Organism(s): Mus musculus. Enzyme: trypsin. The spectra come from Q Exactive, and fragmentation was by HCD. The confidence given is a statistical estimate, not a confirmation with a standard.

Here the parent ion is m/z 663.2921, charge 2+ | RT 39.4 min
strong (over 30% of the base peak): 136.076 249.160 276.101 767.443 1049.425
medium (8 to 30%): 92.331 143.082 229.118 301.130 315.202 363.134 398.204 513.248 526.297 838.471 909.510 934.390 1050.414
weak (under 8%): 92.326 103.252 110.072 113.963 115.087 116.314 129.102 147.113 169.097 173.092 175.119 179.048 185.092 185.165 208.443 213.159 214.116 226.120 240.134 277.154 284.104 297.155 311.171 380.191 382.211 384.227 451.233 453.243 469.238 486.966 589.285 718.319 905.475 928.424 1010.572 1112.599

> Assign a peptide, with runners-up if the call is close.
YLDSEEYHNR
Est. probability: 99%

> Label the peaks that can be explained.
110.072 [immonium H]; 136.076 [immonium Y]; 175.119 [y1]; 249.160 [a2]; 277.154 [b2]; 589.285 [y4]; 718.319 [y5]; 934.390 [y7]; 1049.425 [y8]

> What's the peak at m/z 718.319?
The signal at m/z 718.319 corresponds to y5, namely the last 5 residues (EYHNR), charge 1+.

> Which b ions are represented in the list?
b2.